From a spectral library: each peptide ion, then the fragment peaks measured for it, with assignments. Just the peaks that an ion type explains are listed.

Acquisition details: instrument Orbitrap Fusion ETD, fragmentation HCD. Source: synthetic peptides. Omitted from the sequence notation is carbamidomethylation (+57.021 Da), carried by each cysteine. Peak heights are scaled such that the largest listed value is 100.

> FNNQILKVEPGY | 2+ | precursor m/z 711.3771
120.081 | 35 (Imm-F) / 136.076 | 9 (Imm-Y) / 155.082 | 16 (internal PG) / 182.081 | 7 (y1) /
239.102 | 11 (y2) / 242.150 | 6 (internal QI) / 243.108 | 10 (internal NQ) / 245.093 | 10 (b2-NH3) /
262.118 | 21 (b2) / 336.155 | 100 (y3) / 356.193 | 6 (internal NQI) / 359.136 | 6 (b3-NH3) /
376.163 | 7 (b3) / 470.302 | 8 (internal LKVE) / 487.195 | 6 (b4-NH3) / 504.222 | 12 (b4) /
600.276 | 7 (b5-NH3) / 617.299 | 10 (b5) / 692.361 | 17 (y6) / 702.863 | 19 (p-NH3++) /
730.387 | 6 (b6) / 805.444 | 28 (y7) / 918.526 | 15 (y8) / 939.533 | 7 (b8-H2O) /
957.556 | 9 (b8) / 1069.564 | 7 (b9-NH3) / 1086.591 | 32 (b9)
Probability correct: 99%

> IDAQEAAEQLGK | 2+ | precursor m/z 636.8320
101.071 | 17 (Imm-Q) / 129.102 | 63 (y1-H2O) / 130.086 | 10 (y1-NH3) / 147.113 | 31 (y1) /
187.070 | 10 (internal DA) / 200.103 | 31 (internal AQ) / 201.123 | 29 (a2) / 204.134 | 37 (y2) /
229.118 | 88 (b2) / 258.108 | 12 (internal QE) / 299.169 | 9 (internal QLG) / 300.155 | 25 (b3) /
315.128 | 12 (internal DAQ) / 317.218 | 29 (y3) / 329.145 | 18 (internal AQE) / 444.171 | 9 (internal DAQE) /
445.281 | 23 (y4) / 478.248 | 17 (y9-H2O++) / 487.249 | 10 (y9++) / 557.252 | 11 (b5) /
574.318 | 28 (y5) / 645.357 | 56 (y6) / 716.394 | 80 (y7) / 827.421 | 21 (y8-H2O) /
845.434 | 100 (y8) / 973.493 | 26 (y9) / 1044.533 | 41 (y10) / 1159.562 | 42 (y11)
Probability correct: 90%

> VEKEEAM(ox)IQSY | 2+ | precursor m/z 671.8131
101.071 | 20 (Imm-Q) / 136.075 | 22 (Imm-Y) / 182.081 | 67 (y1) / 198.087 | 8 (internal QS-H2O) /
201.124 | 30 (a2) / 216.098 | 9 (internal QS) / 229.118 | 32 (b2) / 240.135 | 15 (internal EK-H2O) /
242.150 | 23 (internal IQ) / 251.102 | 10 (y2-H2O) / 258.144 | 9 (internal EK) / 269.113 | 100 (y2) /
379.160 | 31 (y3-H2O) / 380.147 | 12 (y3-NH3) / 387.186 | 15 (internal EKE) / 397.169 | 16 (y3) /
417.189 | 33 (b7++) / 468.245 | 12 (b4-H2O) / 473.731 | 5 (b8++) / 486.255 | 18 (b4) /
615.303 | 19 (b5) / 662.810 | 14 (p-H2O++) / 686.337 | 16 (b6) / 769.373 | 22 (b7-CH4SO) /
833.368 | 55 (b7) / 882.463 | 16 (b8-CH4SO) / 918.456 | 12 (a8) / 946.454 | 38 (b8) /
1010.503 | 10 (b9-CH4SO) / 1056.507 | 7 (b9-H2O) / 1074.515 | 24 (b9) / 1114.517 | 15 (y9)
Probability correct: 99%

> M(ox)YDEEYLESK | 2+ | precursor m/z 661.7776
129.102 | 100 (y1-H2O) / 130.086 | 27 (y1-NH3) / 136.076 | 22 (Imm-Y) / 147.113 | 81 (y1) /
234.144 | 29 (y2) / 283.111 | 34 (a2) / 629.771 | 35 (p-CH4SO++) / 639.332 | 29 (y5) /
768.372 | 10 (y6) / 1012.447 | 37 (y8)
Probability correct: 99%